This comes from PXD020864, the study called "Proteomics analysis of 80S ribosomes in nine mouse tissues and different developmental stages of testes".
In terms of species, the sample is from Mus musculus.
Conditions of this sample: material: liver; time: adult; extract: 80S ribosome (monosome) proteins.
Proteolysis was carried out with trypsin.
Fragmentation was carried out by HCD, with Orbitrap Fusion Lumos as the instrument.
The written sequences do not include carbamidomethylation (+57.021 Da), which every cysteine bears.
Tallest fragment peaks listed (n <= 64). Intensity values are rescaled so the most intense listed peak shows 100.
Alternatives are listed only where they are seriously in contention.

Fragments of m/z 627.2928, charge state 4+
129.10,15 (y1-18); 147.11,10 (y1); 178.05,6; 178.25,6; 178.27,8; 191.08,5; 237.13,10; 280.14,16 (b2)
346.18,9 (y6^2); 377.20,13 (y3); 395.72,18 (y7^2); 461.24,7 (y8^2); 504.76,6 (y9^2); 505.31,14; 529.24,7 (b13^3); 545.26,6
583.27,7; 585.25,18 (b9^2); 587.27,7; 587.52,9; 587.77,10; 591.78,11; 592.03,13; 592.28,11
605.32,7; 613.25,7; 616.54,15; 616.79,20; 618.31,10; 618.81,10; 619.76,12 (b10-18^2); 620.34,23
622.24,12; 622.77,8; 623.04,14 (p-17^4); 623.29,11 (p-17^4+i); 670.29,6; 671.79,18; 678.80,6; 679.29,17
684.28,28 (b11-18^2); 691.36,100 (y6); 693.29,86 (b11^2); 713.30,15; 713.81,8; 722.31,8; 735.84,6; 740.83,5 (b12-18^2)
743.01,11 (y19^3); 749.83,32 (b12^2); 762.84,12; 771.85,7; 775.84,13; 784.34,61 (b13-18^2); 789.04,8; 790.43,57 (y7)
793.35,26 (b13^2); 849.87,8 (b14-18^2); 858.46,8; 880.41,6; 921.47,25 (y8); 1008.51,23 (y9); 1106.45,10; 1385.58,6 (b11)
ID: [Carbamyl]-VHTVRDEECSELSMVADKTEK 80%; none of these 20%
Neutral mass: 2505.142 Da